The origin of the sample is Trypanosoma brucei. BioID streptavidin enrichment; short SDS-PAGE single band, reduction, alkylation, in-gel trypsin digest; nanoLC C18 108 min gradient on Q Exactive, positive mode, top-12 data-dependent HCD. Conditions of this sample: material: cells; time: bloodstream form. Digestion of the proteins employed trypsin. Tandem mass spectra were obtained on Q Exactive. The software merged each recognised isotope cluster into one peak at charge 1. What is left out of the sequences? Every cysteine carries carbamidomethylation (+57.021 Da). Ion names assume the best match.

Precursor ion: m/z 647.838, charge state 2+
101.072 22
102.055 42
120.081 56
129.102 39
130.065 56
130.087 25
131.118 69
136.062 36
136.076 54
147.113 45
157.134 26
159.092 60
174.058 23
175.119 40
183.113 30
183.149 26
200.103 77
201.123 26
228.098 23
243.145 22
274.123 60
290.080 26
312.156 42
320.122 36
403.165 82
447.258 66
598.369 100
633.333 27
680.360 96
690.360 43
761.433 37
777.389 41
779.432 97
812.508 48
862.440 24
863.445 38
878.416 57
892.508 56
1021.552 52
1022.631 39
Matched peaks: 102.055: Imm-E; 120.081: Imm-F; 129.102: y1-H2O; 130.087: y1-NH3; 147.113: y1; 274.123: b2; 403.165: b3; 680.360: y6; 761.433: y7-H2O; 779.432: y7; 892.508: y8; 1021.552: y9
Sequence: LCEIVGSEFLK - 99%
PTMs: only the fixed ones
Intensity explained: 37%
Protein: Guanylate kinase, putative (Tb10.26.0200, Q389H1)
Position in protein: 160-170
Species: Trypanosoma brucei
Measured neutral mass: 1293.661 Da
Residues whose order the peaks leave open: L1-C2, G6-L10